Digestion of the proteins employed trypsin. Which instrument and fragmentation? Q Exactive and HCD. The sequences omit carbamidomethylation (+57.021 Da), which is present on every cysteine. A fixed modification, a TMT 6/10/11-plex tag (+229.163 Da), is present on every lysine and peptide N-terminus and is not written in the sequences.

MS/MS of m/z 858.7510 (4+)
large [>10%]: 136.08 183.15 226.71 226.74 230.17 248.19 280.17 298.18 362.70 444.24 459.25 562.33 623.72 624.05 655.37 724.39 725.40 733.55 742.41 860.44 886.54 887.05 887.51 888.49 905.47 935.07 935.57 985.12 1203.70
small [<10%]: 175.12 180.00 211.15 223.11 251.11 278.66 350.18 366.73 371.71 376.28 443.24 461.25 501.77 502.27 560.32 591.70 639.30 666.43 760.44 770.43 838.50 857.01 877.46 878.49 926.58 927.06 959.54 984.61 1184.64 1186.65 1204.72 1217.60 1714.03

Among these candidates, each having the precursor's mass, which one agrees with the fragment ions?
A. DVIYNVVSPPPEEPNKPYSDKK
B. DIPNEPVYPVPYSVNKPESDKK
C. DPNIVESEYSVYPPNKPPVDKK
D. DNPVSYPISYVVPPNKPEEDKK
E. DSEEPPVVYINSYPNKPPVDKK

D, that is, DNPVSYPISYVVPPNKPEEDKK.

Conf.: 99%
Peak labels: {"935.57": "y10^2 iso1", "136.08": "imm(Y)", "935.07": "y10^2", "905.47": "b6", "724.39": "b5-18", "624.05": "y10^3 iso1", "742.41": "b5", "887.05": "y9^2 iso1", "230.17": "whole tag", "280.17": "internal-PIS-18", "623.72": "y10^3", "655.37": "b4", "459.25": "b2", "733.55": "y2", "1203.70": "y6", "985.12": "y11^2 iso1", "725.40": "b5-18 iso1", "886.54": "y9^2", "298.18": "internal-PIS", "1184.64": "b9-18", "959.54": "y19^3", "376.28": "y1", "877.46": "a6", "461.25": "internal-SYPI", "926.58": "y10-17^2", "560.32": "internal-PISYV", "984.61": "y11^2", "666.43": "internal-PPNK", "350.18": "internal-VSY"}